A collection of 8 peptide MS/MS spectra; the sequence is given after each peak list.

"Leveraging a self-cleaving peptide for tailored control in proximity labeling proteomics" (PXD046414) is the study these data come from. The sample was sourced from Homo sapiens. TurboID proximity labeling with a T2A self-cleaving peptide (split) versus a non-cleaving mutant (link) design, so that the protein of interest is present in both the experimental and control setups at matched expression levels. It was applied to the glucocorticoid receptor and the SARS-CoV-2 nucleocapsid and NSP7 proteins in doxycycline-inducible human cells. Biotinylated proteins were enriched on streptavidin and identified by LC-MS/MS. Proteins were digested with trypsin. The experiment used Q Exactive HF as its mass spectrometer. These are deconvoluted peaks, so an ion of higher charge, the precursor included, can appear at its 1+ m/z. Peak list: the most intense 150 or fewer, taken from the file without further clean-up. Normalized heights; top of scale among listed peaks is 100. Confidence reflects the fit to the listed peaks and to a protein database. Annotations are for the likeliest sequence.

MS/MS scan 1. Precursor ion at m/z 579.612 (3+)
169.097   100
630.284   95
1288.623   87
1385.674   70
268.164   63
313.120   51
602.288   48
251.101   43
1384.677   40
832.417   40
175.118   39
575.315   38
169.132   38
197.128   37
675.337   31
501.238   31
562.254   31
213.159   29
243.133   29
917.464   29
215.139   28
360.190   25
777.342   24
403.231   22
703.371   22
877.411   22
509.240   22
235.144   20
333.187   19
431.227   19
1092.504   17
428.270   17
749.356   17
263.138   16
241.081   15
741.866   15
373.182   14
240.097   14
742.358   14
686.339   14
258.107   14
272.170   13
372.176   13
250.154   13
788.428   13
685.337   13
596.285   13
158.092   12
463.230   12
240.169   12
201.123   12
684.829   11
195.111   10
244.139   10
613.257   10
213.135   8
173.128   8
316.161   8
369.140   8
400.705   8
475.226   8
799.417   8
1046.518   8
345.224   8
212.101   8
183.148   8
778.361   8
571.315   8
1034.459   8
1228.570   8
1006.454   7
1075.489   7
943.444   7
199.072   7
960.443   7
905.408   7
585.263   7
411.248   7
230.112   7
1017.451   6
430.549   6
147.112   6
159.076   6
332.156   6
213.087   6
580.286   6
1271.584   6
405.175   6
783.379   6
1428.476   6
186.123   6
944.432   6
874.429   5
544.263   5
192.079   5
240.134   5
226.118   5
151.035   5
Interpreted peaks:
m/z 175.118: y1 +R
m/z 333.187: y3 +SA
m/z 575.315: y5 +LE
m/z 703.371: y6 +Q
m/z 832.417: y7 +E
m/z 373.182: b3 +RSE
m/z 501.238: b4 +Q
m/z 630.284: b5 +E
m/z 777.342: b6 +F
m/z 905.408: b7 +Q
m/z 1034.459: b8 +E
m/z 158.092: y1-NH3
m/z 316.161: y3-NH3
m/z 686.339: y6-NH3
m/z 943.444: y8-NH3
m/z 613.257: b5-NH3
m/z 602.288: a5
m/z 749.356: a6
m/z 877.411: a7
m/z 1006.454: a8
m/z 405.175: int QEF
Top candidate: RSEQEFQEQLESAR
P(correct): 99%
Mods: none
Cleavages seen: 9 of 13
Precursor neutral mass: 1735.814 Da

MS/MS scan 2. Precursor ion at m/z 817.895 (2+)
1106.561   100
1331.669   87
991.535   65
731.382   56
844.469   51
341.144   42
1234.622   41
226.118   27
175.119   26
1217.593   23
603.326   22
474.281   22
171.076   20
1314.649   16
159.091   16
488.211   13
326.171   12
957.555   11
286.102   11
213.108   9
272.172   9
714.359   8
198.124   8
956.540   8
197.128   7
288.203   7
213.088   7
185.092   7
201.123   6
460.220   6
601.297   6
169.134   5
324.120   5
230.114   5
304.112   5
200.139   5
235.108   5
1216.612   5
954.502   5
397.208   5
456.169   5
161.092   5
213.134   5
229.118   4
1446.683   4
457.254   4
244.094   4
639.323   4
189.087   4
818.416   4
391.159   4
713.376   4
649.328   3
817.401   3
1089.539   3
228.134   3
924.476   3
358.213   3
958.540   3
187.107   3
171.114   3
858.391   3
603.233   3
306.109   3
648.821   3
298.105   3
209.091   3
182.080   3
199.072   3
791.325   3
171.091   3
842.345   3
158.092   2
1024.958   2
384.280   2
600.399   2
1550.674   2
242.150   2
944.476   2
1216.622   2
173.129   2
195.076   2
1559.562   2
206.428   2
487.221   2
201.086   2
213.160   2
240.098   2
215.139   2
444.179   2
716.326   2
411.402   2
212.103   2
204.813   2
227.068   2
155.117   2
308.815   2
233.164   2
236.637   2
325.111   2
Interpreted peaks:
m/z 175.119: y1 +R
m/z 288.203: y2 +L
m/z 474.281: y3 +W
m/z 603.326: y4 +E
m/z 731.382: y5 +Q
m/z 844.469: y6 +I
m/z 991.535: y7 +F
m/z 1106.561: y8 +D
m/z 1234.622: y9 +Q
m/z 1331.669: y10 +P
m/z 1446.683: y11 +D
m/z 189.087: b2 +ST
m/z 304.112: b3 +D
m/z 791.325: b7
m/z 158.092: y1-NH3
m/z 457.254: y3-NH3
m/z 713.376: y5-H2O
m/z 714.359: y5-NH3
m/z 1089.539: y8-NH3
m/z 1216.612: y9-H2O
m/z 1217.593: y9-NH3
m/z 1314.649: y10-NH3
m/z 171.076: b2-H2O
m/z 286.102: b3-H2O
m/z 161.092: a2
m/z 185.092: int DP-CO
m/z 198.124: int PQ-CO
m/z 213.088: int DP
m/z 226.118: int PQ
m/z 242.150: int IQ
m/z 244.094: int QD
m/z 341.144: int DPQ
m/z 391.159: int QDF
m/z 456.169: int DPQD
m/z 488.211: int PQDF
m/z 601.297: int PQDFI
m/z 159.091: W immonium
Top candidate: STDPQDFIQEWLR
P(correct): 99%
Mods: none
Cleavages seen: 11 of 12
Precursor neutral mass: 1633.775 Da

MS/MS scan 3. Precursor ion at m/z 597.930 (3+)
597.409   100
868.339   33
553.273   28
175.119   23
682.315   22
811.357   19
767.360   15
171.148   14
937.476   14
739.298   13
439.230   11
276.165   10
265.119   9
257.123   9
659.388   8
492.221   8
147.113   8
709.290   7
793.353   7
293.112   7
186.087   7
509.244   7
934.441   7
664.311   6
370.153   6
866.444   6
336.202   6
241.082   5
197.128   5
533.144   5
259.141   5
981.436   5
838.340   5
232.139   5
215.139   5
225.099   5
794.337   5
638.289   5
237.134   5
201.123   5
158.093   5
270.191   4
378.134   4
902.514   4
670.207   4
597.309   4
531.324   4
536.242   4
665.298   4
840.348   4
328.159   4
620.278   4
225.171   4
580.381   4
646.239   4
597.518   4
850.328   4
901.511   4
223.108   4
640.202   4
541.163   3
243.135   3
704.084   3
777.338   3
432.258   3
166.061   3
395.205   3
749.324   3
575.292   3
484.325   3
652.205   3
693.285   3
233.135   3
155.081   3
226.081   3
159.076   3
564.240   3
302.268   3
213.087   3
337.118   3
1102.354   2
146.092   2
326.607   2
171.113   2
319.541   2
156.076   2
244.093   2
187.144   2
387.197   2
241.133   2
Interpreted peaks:
m/z 175.119: y1 +R
m/z 276.165: y2 +T
m/z 439.230: y3 +Y
m/z 553.273: y4 +N
m/z 682.315: y5 +E
m/z 811.357: y6 +E
m/z 336.202: b3 +VVH
m/z 739.298: b6 +SYE(al)
m/z 370.153: b6++
m/z 868.339: b7 +E
m/z 158.093: y1-NH3
m/z 259.141: y2-NH3
m/z 536.242: y4-NH3
m/z 793.353: y6-H2O
m/z 794.337: y6-NH3
m/z 838.340: y13-NH3++
m/z 850.328: b7-H2O
m/z 171.148: a2
m/z 840.348: a7
m/z 215.139: int EL-CO
m/z 225.099: int HS
m/z 226.081: int EN-H2O
m/z 237.134: int VH
m/z 243.135: int EL
m/z 244.093: int EN
m/z 265.119: int YT
m/z 533.144: int SYE(al)E
m/z 541.163: int HSYE(al)
Top candidate: VVHSYEELEENYTR with an aluminium ion in place of three protons (+23.958 Da) (unlocalised)
P(correct): 90%
Precursor neutral mass: 1790.768 Da

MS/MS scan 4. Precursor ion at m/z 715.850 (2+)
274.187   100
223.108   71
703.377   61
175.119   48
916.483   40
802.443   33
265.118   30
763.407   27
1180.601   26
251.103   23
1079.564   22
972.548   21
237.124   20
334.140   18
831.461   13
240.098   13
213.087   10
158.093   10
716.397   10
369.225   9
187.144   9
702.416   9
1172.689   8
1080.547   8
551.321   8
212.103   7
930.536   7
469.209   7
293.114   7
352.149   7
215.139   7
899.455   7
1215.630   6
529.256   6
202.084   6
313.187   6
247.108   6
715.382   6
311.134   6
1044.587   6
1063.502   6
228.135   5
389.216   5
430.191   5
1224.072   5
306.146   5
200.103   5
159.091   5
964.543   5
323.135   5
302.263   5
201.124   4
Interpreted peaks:
m/z 175.119: y1 +R
m/z 274.187: y2 +V
m/z 389.216: y3 +D
m/z 703.377: y6 +SNL
m/z 802.443: y7 +V
m/z 916.483: y8 +N
m/z 1079.564: y9 +Y
m/z 1180.601: y10 +T
m/z 251.103: b2 +SY
m/z 352.149: b3 +T
m/z 158.093: y1-NH3
m/z 899.455: y8-NH3
m/z 334.140: b3-H2O
m/z 223.108: a2
m/z 202.084: int SN
m/z 228.135: int NL
m/z 237.124: int YT-CO
m/z 247.108: int YT-H2O
m/z 265.118: int YT
m/z 430.191: int SNLD
Top candidate: SYTYNVSNLDVR
P(correct): 99%
Mods: none
Cleavages seen: 8 of 11
Precursor neutral mass: 1429.685 Da

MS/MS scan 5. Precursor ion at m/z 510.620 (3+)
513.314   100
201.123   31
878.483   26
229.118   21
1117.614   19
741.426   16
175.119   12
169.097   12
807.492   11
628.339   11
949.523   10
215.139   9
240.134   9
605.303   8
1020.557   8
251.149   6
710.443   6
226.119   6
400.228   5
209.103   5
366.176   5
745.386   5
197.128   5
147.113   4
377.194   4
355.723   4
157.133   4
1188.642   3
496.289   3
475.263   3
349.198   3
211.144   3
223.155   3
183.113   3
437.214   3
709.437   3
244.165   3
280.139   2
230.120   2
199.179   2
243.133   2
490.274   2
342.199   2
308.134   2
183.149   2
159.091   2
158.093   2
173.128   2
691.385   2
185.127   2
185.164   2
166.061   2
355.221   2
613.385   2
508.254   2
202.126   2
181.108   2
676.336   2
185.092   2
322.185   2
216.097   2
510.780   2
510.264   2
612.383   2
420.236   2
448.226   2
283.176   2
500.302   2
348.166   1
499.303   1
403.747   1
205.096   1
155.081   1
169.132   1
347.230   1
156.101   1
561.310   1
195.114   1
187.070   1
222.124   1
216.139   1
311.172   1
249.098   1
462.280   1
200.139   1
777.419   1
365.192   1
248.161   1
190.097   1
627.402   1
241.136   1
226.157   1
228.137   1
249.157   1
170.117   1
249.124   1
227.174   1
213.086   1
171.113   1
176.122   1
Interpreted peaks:
m/z 175.119: y1 +R
m/z 513.314: y4 +PQL
m/z 628.339: y5 +D
m/z 741.426: y6 +L
m/z 878.483: y7 +H
m/z 949.523: y8 +A
m/z 475.263: y8++
m/z 1020.557: y9 +A
m/z 1117.614: y10 +P
m/z 1188.642: y11 +A
m/z 229.118: b2 +VE
m/z 342.199: b3 +I
m/z 158.093: y1-NH3
m/z 496.289: y4-NH3
m/z 201.123: a2
m/z 157.133: int IA-CO
m/z 169.097: int AP
m/z 181.108: int AH-CO
m/z 185.092: int DP-CO
m/z 185.127: int IA
m/z 209.103: int AH
m/z 213.086: int DP
m/z 215.139: int EI-CO
m/z 223.155: int HL-CO
m/z 226.119: int PQ
m/z 240.134: int APA
m/z 243.133: int EI
m/z 251.149: int HL
m/z 280.139: int AAH
m/z 311.172: int APAA
m/z 322.185: int AHL
m/z 366.176: int HLD
m/z 377.194: int PAAH
m/z 437.214: int AHLD
m/z 490.274: int PAAHL
m/z 605.303: int PAAHLD
m/z 176.122: y1 iso1
m/z 202.126: a2 iso1
m/z 230.120: b2 iso1
m/z 241.136: int APA iso1
Top candidate: VEIAPAAHLDPQLR
P(correct): 99%
Mods: none
Cleavages seen: 10 of 13
Precursor neutral mass: 1528.838 Da

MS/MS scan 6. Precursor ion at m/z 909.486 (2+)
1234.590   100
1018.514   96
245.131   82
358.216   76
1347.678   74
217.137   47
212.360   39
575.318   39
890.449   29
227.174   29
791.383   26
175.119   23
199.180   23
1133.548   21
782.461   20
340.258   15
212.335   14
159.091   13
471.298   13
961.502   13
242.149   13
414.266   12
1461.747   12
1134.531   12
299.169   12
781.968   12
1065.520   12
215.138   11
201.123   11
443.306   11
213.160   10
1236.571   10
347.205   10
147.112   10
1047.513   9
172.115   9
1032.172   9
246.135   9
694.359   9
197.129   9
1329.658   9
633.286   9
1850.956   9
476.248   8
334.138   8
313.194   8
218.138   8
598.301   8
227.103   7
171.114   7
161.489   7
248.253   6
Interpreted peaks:
m/z 175.119: y1 +R
m/z 347.205: y3 +AT
m/z 476.248: y4 +E
m/z 575.318: y5 +V
m/z 791.383: y7 +TD
m/z 890.449: y8 +V
m/z 961.502: y9 +A
m/z 1018.514: y10 +G
m/z 1133.548: y11 +D
m/z 1234.590: y12 +T
m/z 1347.678: y13 +L
m/z 245.131: b2 +ML
m/z 358.216: b3 +L
m/z 471.298: b4 +L
m/z 1329.658: y13-H2O
m/z 782.461: b7-H2O
m/z 217.137: a2
m/z 443.306: a4
m/z 171.114: int AV
m/z 197.129: int LT-H2O
m/z 199.180: int LL-CO
m/z 201.123: int VT
m/z 215.138: int LT
m/z 227.174: int LL
m/z 340.258: int LLL
m/z 218.138: a2 iso1
m/z 246.135: b2 iso1
Top candidate: MLLLLTDGAVTDVEATR
P(correct): 99%
Mods: none
Cleavages seen: 13 of 16
Precursor neutral mass: 1816.957 Da

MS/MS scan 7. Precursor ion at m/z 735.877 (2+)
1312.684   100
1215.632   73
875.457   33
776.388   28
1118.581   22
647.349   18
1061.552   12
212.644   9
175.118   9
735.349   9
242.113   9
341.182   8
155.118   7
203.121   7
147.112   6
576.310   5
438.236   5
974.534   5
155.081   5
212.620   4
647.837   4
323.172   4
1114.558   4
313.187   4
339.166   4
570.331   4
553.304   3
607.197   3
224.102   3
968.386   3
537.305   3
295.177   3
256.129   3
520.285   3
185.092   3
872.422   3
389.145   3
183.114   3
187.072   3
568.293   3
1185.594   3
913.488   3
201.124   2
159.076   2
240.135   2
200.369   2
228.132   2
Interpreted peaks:
m/z 175.118: y1 +R
m/z 576.310: y5
m/z 647.349: y6 +A
m/z 776.388: y7 +E
m/z 875.457: y8 +V
m/z 438.236: y8++
m/z 974.534: y9 +V
m/z 1061.552: y10 +S
m/z 1118.581: y11 +G
m/z 1215.632: y12 +P
m/z 1312.684: y13 +P
m/z 159.076: b2 +SA
m/z 256.129: b3 +P
m/z 647.837: y13-H2O++
m/z 228.132: a3
m/z 155.081: int PG
m/z 224.102: int PGS-H2O
m/z 242.113: int PGS
m/z 323.172: int APPG
m/z 339.166: int PPGS
m/z 341.182: int PGSV
m/z 537.305: int PPGSVV
Top candidate: SAPPGSVVEASSNLR
P(correct): 90%
Mods: none
Cleavages seen: 10 of 14
Precursor neutral mass: 1469.739 Da

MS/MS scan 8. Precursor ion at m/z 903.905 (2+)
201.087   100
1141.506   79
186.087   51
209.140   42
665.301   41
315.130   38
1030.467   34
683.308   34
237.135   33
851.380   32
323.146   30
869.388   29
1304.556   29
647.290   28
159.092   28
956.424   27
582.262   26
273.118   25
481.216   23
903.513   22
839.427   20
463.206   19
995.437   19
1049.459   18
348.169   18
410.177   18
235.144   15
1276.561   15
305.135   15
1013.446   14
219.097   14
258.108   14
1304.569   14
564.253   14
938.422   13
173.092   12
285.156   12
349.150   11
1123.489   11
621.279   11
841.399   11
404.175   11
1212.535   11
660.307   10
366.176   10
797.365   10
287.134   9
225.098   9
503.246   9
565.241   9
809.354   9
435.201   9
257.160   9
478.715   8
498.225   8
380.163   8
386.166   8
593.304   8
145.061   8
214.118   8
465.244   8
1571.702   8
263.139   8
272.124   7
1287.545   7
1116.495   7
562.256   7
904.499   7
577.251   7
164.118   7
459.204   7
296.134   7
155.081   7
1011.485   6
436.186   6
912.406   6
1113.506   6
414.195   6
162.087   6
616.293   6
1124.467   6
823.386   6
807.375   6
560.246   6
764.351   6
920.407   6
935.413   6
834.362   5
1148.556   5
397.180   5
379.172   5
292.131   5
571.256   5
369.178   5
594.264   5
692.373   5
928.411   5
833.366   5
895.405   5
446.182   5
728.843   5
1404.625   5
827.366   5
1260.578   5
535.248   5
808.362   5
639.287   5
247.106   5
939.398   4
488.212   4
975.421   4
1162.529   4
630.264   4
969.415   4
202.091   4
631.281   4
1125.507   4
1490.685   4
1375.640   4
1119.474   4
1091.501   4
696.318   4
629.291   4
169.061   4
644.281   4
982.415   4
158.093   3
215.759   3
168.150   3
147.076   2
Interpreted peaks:
m/z 219.097: y2 +EA
m/z 404.175: y5 +GGA
m/z 503.246: y6 +V
m/z 851.380: y9 +GQY
m/z 938.422: y10 +S
m/z 186.087: b2 +NA
m/z 323.146: b3 +H
m/z 410.177: b4 +S
m/z 481.216: b5 +A
m/z 582.262: b6 +T
m/z 683.308: b7 +T
m/z 869.388: b8 +W
m/z 956.424: b9 +S
m/z 478.715: b9++
m/z 1013.446: b10 +G
m/z 1141.506: b11 +Q
m/z 571.256: b11++
m/z 1304.569: b12 +Y
m/z 201.087: y2-H2O
m/z 272.124: y3-H2O
m/z 386.166: y5-H2O
m/z 833.366: y9-H2O
m/z 834.362: y9-NH3
m/z 920.407: y10-H2O
m/z 169.061: b2-NH3
m/z 305.135: b3-H2O
m/z 463.206: b5-H2O
m/z 564.253: b6-H2O
m/z 565.241: b6-NH3
m/z 665.301: b7-H2O
m/z 939.398: b9-NH3
m/z 995.437: b10-H2O
m/z 498.225: b10-H2O++
m/z 1123.489: b11-H2O
m/z 1124.467: b11-NH3
m/z 562.256: b11-H2O++
m/z 1287.545: b12-NH3
m/z 644.281: b12-NH3++
m/z 1571.702: b16-NH3
m/z 158.093: a2
m/z 841.399: a8
m/z 1113.506: a11
m/z 1276.561: a12
m/z 895.405: p-NH3++
m/z 145.061: int SG
m/z 155.081: int AT-H2O
m/z 173.092: int AT
m/z 214.118: int VGG
m/z 225.098: int HS
m/z 235.144: int YV-CO
m/z 258.108: int GAE
m/z 263.139: int YV
m/z 273.118: int SGQ
m/z 285.156: int VGGA
m/z 292.131: int QY
m/z 296.134: int AHS
m/z 315.130: int GGAE
m/z 349.150: int GQY
m/z 397.180: int HSAT
m/z 436.186: int SGQY
m/z 159.092: W immonium
m/z 202.091: y2-H2O iso1
Top candidate: NAHSATTWSGQYVGGAEA
P(correct): 99%
Mods: none
Cleavages seen: 13 of 17
Precursor neutral mass: 1805.795 Da